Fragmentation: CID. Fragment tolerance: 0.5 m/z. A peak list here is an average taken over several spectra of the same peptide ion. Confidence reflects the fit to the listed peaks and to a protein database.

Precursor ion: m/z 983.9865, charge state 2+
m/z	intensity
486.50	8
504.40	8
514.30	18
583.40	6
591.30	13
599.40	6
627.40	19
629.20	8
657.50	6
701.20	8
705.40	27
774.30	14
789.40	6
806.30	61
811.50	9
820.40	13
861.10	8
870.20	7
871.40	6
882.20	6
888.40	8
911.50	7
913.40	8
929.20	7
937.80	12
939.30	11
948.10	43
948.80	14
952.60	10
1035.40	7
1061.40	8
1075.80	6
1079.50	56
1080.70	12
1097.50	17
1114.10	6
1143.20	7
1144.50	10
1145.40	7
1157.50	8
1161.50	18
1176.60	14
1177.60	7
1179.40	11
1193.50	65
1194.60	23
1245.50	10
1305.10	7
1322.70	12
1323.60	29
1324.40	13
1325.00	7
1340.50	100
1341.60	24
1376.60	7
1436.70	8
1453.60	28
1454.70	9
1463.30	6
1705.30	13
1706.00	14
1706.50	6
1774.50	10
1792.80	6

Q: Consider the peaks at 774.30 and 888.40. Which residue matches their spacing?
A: Observed 114.10, residue mass 114.04, matched to asparagine (N).

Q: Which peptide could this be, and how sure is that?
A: LDVWIFNSWTNSELSR (confidence 99%)

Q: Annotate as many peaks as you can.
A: 504.40 -> y4; 591.30 -> y5; 705.40 -> y6; 806.30 -> y7; 1079.50 -> y9; 1193.50 -> y10; 1340.50 -> y11; 1453.60 -> y12; 820.40 -> y13^2+; 514.30 -> b4; 627.40 -> b5; 774.30 -> b6; 888.40 -> b7; 1161.50 -> b9; 1376.60 -> b11; 1706.00 -> b14; 1792.80 -> b15; 789.40 -> y7-NH3; 1061.40 -> y9-H2O; 1323.60 -> y11-NH3; 1436.70 -> y12-NH3; 811.50 -> y13-H2O^2+; 861.10 -> y14-H2O^2+; 1144.50 -> b9-NH3; 1245.50 -> b10-NH3; 599.40 -> a5; 1080.70 -> y9 13C; 1145.40 -> b9-NH3 13C; 1194.60 -> y10 13C; 1324.40 -> y11-NH3 13C; 1341.60 -> y11 13C; 1454.70 -> y12 13C

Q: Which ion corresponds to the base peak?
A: The peak at m/z 1340.50 is the ion y11, which here means the last 11 residues (FNSWTNSELSR), charge 1+.

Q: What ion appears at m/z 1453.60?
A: The m/z 1453.60 peak is y12, meaning the last 12 residues (IFNSWTNSELSR), charge 1+.